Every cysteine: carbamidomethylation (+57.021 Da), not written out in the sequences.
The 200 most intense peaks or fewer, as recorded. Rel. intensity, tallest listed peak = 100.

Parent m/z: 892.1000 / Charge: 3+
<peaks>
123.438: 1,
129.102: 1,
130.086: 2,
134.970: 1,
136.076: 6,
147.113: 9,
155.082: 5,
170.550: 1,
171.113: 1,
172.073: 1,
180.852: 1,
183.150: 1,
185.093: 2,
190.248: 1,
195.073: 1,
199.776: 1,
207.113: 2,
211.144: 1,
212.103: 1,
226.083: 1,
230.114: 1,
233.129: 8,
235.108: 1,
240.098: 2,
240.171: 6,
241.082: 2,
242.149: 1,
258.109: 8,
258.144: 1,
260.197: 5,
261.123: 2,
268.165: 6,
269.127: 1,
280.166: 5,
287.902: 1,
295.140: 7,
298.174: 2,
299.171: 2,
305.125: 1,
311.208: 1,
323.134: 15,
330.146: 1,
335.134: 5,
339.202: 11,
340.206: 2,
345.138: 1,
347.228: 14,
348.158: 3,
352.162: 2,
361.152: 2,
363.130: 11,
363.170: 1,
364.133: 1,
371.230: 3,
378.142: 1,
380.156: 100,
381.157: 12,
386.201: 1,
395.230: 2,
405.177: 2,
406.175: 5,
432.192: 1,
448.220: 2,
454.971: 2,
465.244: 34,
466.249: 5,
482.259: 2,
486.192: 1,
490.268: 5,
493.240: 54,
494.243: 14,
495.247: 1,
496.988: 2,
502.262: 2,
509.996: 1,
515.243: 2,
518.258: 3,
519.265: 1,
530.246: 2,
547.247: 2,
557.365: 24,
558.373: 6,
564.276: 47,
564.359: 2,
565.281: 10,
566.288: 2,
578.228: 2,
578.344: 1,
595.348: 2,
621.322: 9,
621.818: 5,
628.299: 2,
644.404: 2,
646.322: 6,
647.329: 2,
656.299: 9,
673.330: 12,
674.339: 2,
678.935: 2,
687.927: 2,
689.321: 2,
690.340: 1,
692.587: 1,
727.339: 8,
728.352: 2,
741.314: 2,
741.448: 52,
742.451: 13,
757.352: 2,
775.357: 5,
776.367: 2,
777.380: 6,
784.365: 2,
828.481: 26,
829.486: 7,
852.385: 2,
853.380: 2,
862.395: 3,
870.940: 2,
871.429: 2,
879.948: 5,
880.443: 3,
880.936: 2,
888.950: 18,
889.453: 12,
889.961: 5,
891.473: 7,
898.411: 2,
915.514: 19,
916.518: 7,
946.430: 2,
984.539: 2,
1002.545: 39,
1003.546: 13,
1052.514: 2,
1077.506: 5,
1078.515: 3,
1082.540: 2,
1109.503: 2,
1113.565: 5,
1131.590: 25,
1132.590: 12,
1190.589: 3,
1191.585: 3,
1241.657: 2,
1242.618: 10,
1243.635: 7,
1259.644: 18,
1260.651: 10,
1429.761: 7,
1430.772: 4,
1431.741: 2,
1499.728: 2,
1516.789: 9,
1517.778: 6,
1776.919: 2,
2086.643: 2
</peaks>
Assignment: [Gln->pyro-Glu]-QNPGLAYGNPYSGIQESSSPSPLSIK (prob. 99%)
Modifications: cyclisation to pyroglutamate on the N-terminus
Monoisotopic mass: 2673.2922 Da
Mass error: -5.3 ppm
Matched intensity: 83%
Source protein: Calcium-binding and coiled-coil domain-containing protein 2 (CALCOCO2, Q13137)
Location: 370-395
Observed mass: 2673.278 Da
Peak identities: 147.113 y1, 260.197 y2, 347.228 y3, 557.365 y5, 644.404 y6, 741.448 y7, 371.230 y7++, 828.481 y8, 915.514 y9, 1002.545 y10, 1131.590 y11, 1259.644 y12, 1429.761 y14, 1516.789 y15, 888.950 y17++, 226.083 b2, 323.134 b3, 380.156 b4, 493.240 b5, 564.276 b6, 727.339 b7, 784.365 b8, 898.411 b9, 129.102 y1-H2O, 130.086 y1-NH3, 984.539 y10-H2O, 1242.618 y12-NH3, 621.322 y12-H2O++, 879.948 y17-H2O++, 1082.540 y21-H2O++, 305.125 b3-H2O, 363.130 b4-NH3, 547.247 b6-NH3, 295.140 a3, 352.162 a4, 465.244 a5, 155.082 int PG, 171.113 int GL, 172.073 int GN, 183.150 int PL-CO, 185.093 int SP, 207.113 int AY-CO, 211.144 int PL, 212.103 int NP, 230.114 int QE-CO, 233.129 int PY-CO, 235.108 int AY, 240.098 int QE-H2O, 242.149 int IQ, 258.109 int QE, 258.144 int SGI, 261.123 int PY, 268.165 int PGL, 280.166 int SPL-H2O, 298.174 int SPL, 299.171 int GIQ, 330.146 int PYS-H2O, 335.134 int YGN, 339.202 int PGLA, 345.138 int QES, 348.158 int PYS, 386.201 int SGIQ, 395.230 int PSPL, 405.177 int PYSG, 482.259 int PSPLS, 502.262 int PGLAY, 518.258 int PYSGI, 595.348 int PSPLSI, 646.322 int PYSGIQ, 136.076 Y immonium, 340.206 int PGLA M+1, 364.133 b4-NH3 M+1, 381.157 b4 M+1, 466.249 a5 M+1, 494.243 b5 M+1, 495.247 b5 M+2, 519.265 int PYSGI M+1, 558.373 y5 M+1, 565.281 b6 M+1, 566.288 b6 M+2, 621.818 y12-H2O++ M+1, 647.329 int PYSGIQ M+1, 742.451 y7 M+1, 829.486 y8 M+1, 880.443 y17-H2O++ M+1, 889.453 y17++ M+1, 889.961 y17++ M+2, 916.518 y9 M+1, 1003.546 y10 M+1, 1132.590 y11 M+1, 1260.651 y12 M+1, 1430.772 y14 M+1

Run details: The biological source of the sample is Homo sapiens. The proteins underwent trypsin digestion. Fragmentation: HCD.